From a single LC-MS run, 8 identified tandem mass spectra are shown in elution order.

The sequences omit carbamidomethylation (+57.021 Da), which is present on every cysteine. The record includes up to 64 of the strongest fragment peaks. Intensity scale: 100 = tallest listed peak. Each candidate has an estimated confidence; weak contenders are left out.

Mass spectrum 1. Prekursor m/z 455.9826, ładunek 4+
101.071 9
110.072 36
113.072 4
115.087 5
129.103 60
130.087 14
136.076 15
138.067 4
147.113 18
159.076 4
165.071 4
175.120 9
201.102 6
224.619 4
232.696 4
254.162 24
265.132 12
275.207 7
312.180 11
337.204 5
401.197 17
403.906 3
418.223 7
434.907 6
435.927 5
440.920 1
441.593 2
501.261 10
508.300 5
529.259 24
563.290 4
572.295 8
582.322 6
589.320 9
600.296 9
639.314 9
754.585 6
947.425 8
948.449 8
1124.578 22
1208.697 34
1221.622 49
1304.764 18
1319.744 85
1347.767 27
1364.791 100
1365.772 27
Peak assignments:
ion	m/z
y1-H2O	129.103
y11	1221.622
imm. H	110.072
b2	254.162
b4	529.259
y10	1124.578
y1	147.113
b3	401.197
y1-NH3	130.087
b4 2+	265.132
a4	501.261
imm. Q	101.071
b5	600.296
y2	275.207
b3 2+	201.102
Call: RPM(ox)QAPPGHDQDSLKK - good
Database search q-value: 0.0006; Protein: Golgi-associated PDZ and coiled-coil motif-containing protein (Gopc, Q8BH60); Location: 265-280; Neutral mass: 1819.901 Da

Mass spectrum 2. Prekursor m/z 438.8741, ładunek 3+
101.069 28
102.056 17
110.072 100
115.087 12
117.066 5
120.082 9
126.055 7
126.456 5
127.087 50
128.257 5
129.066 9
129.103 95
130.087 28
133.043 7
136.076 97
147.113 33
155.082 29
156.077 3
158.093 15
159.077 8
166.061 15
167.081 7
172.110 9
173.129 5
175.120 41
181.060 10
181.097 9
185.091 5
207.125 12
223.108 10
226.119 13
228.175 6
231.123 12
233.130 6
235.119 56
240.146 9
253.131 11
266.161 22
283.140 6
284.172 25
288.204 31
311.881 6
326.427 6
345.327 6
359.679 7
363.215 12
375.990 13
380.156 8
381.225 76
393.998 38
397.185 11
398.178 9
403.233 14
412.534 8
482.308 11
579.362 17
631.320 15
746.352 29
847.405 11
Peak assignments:
ion	m/z
imm. H	110.072
imm. Y	136.076
y1-H2O	129.103
y3	381.225
internal PH	235.119
a2	127.087
y1	147.113
y6	746.352
b2	155.082
y1-NH3	130.087
y2	284.172
y2-H2O	266.161
y5	631.320
internal PQ	226.119
y3-H2O	363.215
internal PH-CO	207.125
b4	397.185
y7	847.405
b4-NH3	380.156
b3	283.140
Call: GPQNATDSYPHK - firm
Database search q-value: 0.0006; Protein: Pleiotropic regulator 1 (Plrg1, Q922V4); Location: 69-80; Neutral mass: 1313.600 Da

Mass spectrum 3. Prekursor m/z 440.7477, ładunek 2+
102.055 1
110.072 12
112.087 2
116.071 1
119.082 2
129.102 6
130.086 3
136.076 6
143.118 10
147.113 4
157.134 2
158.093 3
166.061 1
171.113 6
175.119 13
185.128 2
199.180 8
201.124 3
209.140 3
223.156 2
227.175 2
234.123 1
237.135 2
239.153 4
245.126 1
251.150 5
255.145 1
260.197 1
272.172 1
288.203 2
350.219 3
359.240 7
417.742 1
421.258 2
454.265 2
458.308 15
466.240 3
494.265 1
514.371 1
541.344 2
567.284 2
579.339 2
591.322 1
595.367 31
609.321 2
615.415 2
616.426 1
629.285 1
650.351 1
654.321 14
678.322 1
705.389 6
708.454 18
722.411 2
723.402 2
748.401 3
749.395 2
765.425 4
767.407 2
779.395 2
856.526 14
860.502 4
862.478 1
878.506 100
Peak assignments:
ion	m/z
y6	654.321
y1	175.119
a2	199.180
y4	466.240
y1-NH3	158.093
y7	767.407
b2	227.175
imm. R-NH3	112.087
b5-H2O	454.265
y5	567.284
y7-H2O	749.395
y2-NH3	245.126
Call: LLSTGFSR - good
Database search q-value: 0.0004; Protein: Coronin-6 (Coro6, Q920M5); Location: 233-240; Neutral mass: 879.481 Da
Apparently also in the isolation window: AVLHVALR (2+, m/z 439.78): b2 171.113, y2 288.203, y3 359.240, b4 421.258, y4 458.308, y5 595.367, y6 708.454

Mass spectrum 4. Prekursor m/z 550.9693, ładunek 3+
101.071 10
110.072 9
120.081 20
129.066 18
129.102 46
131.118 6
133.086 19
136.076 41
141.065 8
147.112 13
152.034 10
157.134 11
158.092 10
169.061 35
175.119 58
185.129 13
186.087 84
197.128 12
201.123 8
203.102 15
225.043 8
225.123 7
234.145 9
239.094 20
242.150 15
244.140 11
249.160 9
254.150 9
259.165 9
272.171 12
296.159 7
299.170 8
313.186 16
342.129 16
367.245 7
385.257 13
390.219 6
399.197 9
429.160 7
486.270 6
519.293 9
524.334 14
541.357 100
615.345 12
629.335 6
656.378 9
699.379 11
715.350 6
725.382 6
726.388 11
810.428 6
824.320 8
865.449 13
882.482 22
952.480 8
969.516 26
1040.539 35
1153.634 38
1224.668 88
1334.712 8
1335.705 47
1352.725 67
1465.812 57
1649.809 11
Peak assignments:
ion	m/z
y4	541.357
y11	1224.668
b2	186.087
y12	1352.725
y1	175.119
y13	1465.812
y12-NH3	1335.705
y10	1153.634
y9	1040.539
b2-NH3	169.061
y8	969.516
y7	882.482
internal IQA	313.186
internal PED	342.129
internal QI	242.150
y4-NH3	524.334
y7-NH3	865.449
internal AL	185.129
internal AL-CO	157.134
imm. Q	101.071
a2	158.092
y5	656.378
y8-NH3	952.480
y12-H2O	1334.712
b3	299.170
internal PIR	367.245
internal SPED	429.160
Call: GQIQALASPEDPIRR - firm
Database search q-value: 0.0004; Protein: T-complex protein 11-like protein 1 (Tcp11l1, Q8BTG3); Location: 426-440; Neutral mass: 1649.886 Da

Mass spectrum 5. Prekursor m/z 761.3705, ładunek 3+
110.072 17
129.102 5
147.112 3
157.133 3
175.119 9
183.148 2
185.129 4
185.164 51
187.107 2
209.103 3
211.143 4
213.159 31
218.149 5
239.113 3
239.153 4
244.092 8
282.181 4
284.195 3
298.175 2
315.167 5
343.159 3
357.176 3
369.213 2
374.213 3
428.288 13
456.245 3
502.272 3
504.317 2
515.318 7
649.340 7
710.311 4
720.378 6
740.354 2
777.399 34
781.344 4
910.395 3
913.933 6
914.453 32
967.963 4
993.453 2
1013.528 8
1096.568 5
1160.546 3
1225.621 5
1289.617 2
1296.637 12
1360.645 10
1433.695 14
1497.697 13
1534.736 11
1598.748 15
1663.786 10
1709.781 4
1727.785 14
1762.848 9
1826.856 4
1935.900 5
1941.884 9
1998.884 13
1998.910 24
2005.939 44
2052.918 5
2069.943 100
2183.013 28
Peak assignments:
ion	m/z
y19	2069.943
a2	185.164
y19-CH4SO	2005.939
y7	777.399
y8	914.453
b2	213.159
y20	2183.013
y18	1998.910
imm. H	110.072
y14	1598.748
y13-CH4SO	1433.695
y15	1727.785
y13	1497.697
y12-CH4SO	1296.637
y12	1360.645
y15-CH4SO	1663.786
y17	1941.884
y1	175.119
y16-CH4SO	1762.848
internal AGD	244.092
y9	1013.528
y5	649.340
y16 2+	913.933
y6	720.378
y10-CH4SO	1096.568
y19-NH3	2052.918
y15-H2O	1709.781
internal LA	185.129
y16	1826.856
internal LA-CO	157.133
internal AGDV	343.159
b3	284.195
internal HA	209.103
internal TH	239.113
y4	502.272
b5	456.245
y3	374.213
internal LAGD	357.176
y13-H2O 2+	740.354
Call: VLAGDVETHAEM(ox)VHGAFQAQR - firm
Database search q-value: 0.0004; Protein: Adenylyl cyclase-associated protein 2 (Cap2, Q9CYT6); Location: 66-86; Neutral mass: 2281.090 Da

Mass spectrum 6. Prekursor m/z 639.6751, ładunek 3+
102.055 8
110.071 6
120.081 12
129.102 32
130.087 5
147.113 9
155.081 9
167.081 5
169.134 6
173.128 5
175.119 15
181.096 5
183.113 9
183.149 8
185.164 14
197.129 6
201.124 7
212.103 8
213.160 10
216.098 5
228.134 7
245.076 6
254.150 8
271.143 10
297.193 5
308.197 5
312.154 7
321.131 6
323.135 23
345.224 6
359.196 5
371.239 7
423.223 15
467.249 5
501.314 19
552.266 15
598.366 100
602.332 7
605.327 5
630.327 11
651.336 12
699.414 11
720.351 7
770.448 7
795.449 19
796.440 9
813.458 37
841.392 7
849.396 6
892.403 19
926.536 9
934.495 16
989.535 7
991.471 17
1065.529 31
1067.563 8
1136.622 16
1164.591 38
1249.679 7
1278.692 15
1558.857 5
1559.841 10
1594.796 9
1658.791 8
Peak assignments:
ion	m/z
y6	598.366
y8	813.458
b3-H2O	323.135
y5	501.314
b8	892.403
y8-H2O	795.449
b9	991.471
y1	175.119
internal PPID	423.223
internal PPIDE	552.266
internal VI-CO	185.164
internal PPIDEV	651.336
y7	699.414
b6-H2O	630.327
y15-NH3	1559.841
internal VI	213.160
internal PG	155.081
y9	926.536
internal PGV	254.150
a1	102.055
internal PN	212.103
internal IN	228.134
y3	345.224
internal DE	245.076
y15-H2O	1558.857
internal PPI	308.197
internal NT	216.098
Call: EPNPPIDEVINTPGVVAR - good
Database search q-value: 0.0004; Protein: Importin subunit alpha-5 (Kpna1, Q60960); Location: 113-130; Neutral mass: 1916.003 Da

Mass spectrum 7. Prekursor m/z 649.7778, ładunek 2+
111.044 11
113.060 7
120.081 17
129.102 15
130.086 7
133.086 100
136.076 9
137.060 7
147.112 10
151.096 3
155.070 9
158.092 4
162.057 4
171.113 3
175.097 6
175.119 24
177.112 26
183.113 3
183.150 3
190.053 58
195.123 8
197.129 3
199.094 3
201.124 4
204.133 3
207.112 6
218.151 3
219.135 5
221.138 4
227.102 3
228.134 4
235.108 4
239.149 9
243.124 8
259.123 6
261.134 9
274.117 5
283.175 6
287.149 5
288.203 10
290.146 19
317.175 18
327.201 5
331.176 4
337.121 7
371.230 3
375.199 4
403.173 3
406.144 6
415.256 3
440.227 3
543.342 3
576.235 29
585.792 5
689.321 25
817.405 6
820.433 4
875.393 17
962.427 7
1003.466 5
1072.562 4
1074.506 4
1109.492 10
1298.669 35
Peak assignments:
ion	m/z
b1	190.053
y5	576.235
y6	689.321
y1	175.119
y2	290.146
imm. F	120.081
y7	875.393
y9	1109.492
b2	337.121
y8	962.427
b3-H2O	406.144
y1-NH3	158.092
a1	162.057
Call: (ac)-M(ox)FSWLGNDDR - firm
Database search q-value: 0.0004; Protein: EH domain-containing protein 3 (Ehd3, Q9QXY6); Location: 1-10; Neutral mass: 1297.541 Da

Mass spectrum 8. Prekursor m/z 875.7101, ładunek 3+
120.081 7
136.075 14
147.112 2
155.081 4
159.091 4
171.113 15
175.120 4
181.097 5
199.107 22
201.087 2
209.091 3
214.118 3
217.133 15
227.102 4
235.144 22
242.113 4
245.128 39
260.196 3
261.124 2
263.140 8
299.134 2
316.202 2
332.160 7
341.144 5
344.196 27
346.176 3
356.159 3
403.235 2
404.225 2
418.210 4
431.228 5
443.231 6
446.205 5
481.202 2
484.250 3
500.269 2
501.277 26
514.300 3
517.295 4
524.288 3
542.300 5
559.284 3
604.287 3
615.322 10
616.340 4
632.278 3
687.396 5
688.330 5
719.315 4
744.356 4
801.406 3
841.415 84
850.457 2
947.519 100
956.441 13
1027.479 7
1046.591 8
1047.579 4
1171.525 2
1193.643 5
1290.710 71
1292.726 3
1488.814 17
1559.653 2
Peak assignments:
ion	m/z
y8	841.415
y5	501.277
y9	956.441
y6	615.322
y10	1027.479
imm. F	120.081
internal PEN	341.144
internal PGSGF	446.205
internal SPG	242.113
y1	175.120
imm. W	159.091
y7	744.356
internal PGSGFW	632.278
y5-NH3	484.250
y12	1171.525
b2	201.087
y16	1559.653
internal PGSG	299.134
b6-H2O	481.202
y4	404.225
Call: (ac)-ASPGSGFWSFGSEDGSADPENPGTAR - good
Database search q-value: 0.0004; Protein: Glutamate decarboxylase 2 (Gad2, P48320); Location: 2-27; Neutral mass: 2624.108 Da
Apparently also in the isolation window: YVPTPFVPYAVQELK (2+, m/z 875.98): y1 147.112, y2 260.196, b2 263.140, y4 517.295, y8 947.519, y9 1046.591, y11 1290.710, y13 1488.814

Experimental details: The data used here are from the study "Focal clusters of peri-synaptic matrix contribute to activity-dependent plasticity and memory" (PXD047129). Sample organism: Mus musculus. The study asks whether activity-dependent remodelling of peri-synaptic extracellular matrix carrying CS56 chondroitin sulfate glycoepitopes contributes to synaptic plasticity and memory in mice. CS56 co-immunoprecipitation from synaptosomal and light membrane fractions was analysed by in-gel digestion and LC-MS/MS to identify CS56-carrying or CS56-binding synaptic proteins. Proteins were cut into peptides with trypsin. Instrument | Q Exactive HF.